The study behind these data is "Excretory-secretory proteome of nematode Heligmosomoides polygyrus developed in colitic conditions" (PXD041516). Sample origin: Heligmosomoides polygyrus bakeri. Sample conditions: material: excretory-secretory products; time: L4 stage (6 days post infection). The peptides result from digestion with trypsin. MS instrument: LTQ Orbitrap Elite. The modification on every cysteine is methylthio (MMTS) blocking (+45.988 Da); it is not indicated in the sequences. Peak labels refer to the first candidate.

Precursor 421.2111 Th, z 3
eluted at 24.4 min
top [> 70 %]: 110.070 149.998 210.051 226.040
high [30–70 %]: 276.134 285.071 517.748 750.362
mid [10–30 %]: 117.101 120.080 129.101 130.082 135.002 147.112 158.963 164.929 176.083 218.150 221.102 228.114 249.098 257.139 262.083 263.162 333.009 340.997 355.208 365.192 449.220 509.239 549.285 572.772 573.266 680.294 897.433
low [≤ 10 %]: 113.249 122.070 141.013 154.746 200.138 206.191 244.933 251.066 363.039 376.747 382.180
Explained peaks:
110.07: imm(H)
517.75: y9²⁺
750.36: y7
147.11: y1
129.10: y1-H2O
897.43: y8
573.27: y10-NH3²⁺
449.22: y8²⁺
355.21: y3
218.15: y2
120.08: imm(F)
549.29: y5
509.24: y9-NH3²⁺
572.77: y10-H2O²⁺
365.19: b3
200.14: a2
Suggested sequence: VQHFSNGHHAK
Confidence in the match: 99%
Precursor mass error: +0.2 ppm; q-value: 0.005; From protein: C-type lectin domain-containing protein (HPBE_LOCUS14505, A0A3P7ZD72)